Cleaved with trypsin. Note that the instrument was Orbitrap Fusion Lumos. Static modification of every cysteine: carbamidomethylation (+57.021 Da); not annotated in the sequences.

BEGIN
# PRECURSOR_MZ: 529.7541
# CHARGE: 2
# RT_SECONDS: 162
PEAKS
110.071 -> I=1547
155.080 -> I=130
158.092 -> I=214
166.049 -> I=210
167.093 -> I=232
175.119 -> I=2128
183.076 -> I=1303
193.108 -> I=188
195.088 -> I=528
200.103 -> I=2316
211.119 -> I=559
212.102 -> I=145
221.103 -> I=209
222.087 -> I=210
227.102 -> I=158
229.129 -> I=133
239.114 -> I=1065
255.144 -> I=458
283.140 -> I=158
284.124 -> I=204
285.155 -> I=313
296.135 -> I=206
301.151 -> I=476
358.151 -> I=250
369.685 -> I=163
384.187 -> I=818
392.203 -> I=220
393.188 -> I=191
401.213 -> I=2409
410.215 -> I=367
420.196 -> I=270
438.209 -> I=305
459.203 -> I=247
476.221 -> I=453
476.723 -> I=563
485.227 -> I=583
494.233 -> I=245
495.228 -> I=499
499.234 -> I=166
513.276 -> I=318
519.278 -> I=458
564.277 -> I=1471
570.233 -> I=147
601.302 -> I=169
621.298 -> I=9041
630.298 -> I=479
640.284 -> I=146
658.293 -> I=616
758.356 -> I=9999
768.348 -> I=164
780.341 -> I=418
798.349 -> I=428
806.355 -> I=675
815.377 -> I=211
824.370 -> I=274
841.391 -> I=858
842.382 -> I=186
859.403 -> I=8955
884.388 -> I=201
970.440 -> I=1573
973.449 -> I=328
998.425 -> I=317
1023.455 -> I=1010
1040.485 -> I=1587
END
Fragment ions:
175.119	y1 +R
401.213	y3 +PE
564.277	y4 +Y
621.298	y5 +G
758.356	y6 +H
859.403	y7 +T
494.233	y8^2+ +Q
200.103	b2 +AQ
301.151	b3 +T
438.209	b4 +H
495.228	b5 +G
658.293	b6 +Y
884.388	b8 +PE
158.092	y1-NH3
384.187	y3-NH3
841.391	y7-H2O
842.382	y7-NH3
970.440	y8-NH3
485.227	y8-H2O^2+
183.076	b2-NH3
283.140	b3-H2O
284.124	b3-NH3
420.196	b4-H2O
239.114	b5-H2O^2+
640.284	b6-H2O
410.215	a4
630.298	a6
167.093	int. HG-CO
195.088	int. HG
227.102	int. PE
296.135	int. THG
358.151	int. HGY
110.071	H immonium
Candidate: AQTHGYPER - secure, 99%
PTMs: none
Chemical formula: C45H67N15O15
Calculated mass: 1057.4941 Da
Error: -0.4 ppm
Share of listed intensity explained: 82%
Bond coverage: 7 of 8
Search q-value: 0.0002